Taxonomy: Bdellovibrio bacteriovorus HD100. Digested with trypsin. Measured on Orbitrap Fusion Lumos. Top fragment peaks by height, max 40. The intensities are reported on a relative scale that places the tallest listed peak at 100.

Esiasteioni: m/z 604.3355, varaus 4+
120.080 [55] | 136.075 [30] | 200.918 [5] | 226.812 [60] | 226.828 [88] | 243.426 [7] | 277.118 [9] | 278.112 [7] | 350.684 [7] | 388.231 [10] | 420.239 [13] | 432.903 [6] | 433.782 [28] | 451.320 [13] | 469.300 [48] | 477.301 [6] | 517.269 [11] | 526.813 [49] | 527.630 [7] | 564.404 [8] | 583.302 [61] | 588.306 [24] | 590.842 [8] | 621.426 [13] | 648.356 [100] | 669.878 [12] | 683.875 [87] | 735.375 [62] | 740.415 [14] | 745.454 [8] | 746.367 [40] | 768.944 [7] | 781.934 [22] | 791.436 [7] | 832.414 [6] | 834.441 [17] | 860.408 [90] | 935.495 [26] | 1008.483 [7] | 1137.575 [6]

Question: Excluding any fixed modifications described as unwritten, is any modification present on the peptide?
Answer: Yes, the peptide has a TMTpro tag on the N-terminus and a TMTpro tag on K2.

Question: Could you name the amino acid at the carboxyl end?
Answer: R = arginine.

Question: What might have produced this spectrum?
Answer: [TMTpro]-EK[TMTpro]ADQDAITVFAENVR (prob. 0.98)

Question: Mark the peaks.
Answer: 388.231 [y3], 517.269 [y4], 588.306 [y5], 735.375 [y6], 834.441 [y7], 935.495 [y8], 433.782 [b2++], 469.300 [b3++], 526.813 [b4++], 590.842 [b5++], 648.356 [b6++], 683.875 [b7++], 740.415 [b8++], 781.934 [b9-H2O++], 120.080 [immonium F]

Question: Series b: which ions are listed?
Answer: b2, b3, b4, b5, b6, b7 and b8.

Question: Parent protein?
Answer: S1 motif domain-containing protein (Bd0954, Q6MPA5), residues 301 to 316.